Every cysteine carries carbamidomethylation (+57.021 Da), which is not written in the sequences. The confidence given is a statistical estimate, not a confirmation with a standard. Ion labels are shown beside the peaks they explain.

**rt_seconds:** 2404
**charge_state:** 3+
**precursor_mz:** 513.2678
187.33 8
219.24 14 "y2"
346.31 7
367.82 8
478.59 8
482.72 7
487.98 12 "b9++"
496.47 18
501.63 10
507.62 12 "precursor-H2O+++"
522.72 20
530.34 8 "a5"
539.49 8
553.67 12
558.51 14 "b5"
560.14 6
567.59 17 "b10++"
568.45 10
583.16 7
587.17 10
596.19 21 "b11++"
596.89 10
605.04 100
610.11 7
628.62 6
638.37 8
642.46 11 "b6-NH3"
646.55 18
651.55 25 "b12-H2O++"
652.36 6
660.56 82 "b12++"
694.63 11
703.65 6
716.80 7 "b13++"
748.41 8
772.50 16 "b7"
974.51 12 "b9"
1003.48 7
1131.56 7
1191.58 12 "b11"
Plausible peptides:
  TSKKITISDCGQLS: almost certain
Modified residues: only the fixed ones
Elemental formula: C63H112N18O24S
Calculated mass: 1536.7818 Da
Mass error: -0.1 ppm
Share of listed intensity explained: 44%
Cleavages seen: 7 of 13
Protein match: Peptidyl-prolyl cis-trans isomerase (PPIA, A0A6J0UGD9)
Residues: 152-165
Protein's organism: Pogona vitticeps
Observed mass: 1536.782 Da
Residues the ladder does not order: T1-I5, T6-I7, S8-D9

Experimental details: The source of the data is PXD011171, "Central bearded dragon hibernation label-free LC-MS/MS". Sample source (organism): Pogona vitticeps. Digested with trypsin. Recorded on Orbitrap Fusion Lumos. Fragment tolerance: 0.5 m/z.